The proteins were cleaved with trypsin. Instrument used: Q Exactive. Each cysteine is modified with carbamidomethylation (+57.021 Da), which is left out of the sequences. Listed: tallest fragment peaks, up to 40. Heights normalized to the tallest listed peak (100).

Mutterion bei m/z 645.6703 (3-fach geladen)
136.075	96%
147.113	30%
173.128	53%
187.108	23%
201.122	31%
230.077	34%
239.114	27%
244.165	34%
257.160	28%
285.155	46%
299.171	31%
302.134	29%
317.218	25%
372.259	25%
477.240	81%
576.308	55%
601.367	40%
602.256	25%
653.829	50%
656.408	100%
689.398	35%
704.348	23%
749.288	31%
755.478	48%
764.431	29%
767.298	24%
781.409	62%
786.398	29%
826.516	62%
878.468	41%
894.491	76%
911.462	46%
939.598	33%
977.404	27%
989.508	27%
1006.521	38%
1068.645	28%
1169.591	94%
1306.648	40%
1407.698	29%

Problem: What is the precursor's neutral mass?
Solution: 1933.989 Da, i.e. (m/z − 1.00728) × 3.

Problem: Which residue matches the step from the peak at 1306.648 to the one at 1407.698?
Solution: The observed gap, 101.050, agrees with the residue mass of threonine (T), 101.048.

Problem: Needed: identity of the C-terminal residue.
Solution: That is lysine (K).

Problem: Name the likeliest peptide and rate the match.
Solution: {"LSDVLTHYQNYGLNGLK": 0.99}

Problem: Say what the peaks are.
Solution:
* 136.075 = imm. Y
* 1169.591 = y10
* 173.128 = a2
* 653.829 = y11²⁺
* 911.462 = y16²⁺
* 285.155 = GLN internal
* 878.468 = y8
* 1306.648 = y11
* 601.367 = y6
* 1006.521 = y9
* 201.122 = b2
* 147.113 = y1
* 302.134 = SDV internal
* 1407.698 = y12
* 764.431 = y7
* 239.114 = TH internal
* 989.508 = y9-NH3
* 317.218 = y3
* 704.348 = y12²⁺

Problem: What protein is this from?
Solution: Uncharacterized protein (MEDL_54543, A0A8S3U979), residues 244 to 260; the same sequence is also encoded elsewhere (other genes: 2).

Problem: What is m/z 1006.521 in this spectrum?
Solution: m/z 1006.521, ion y9, the last 9 residues (QNYGLNGLK), charge 1+.

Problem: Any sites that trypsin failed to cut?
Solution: The peptide contains none.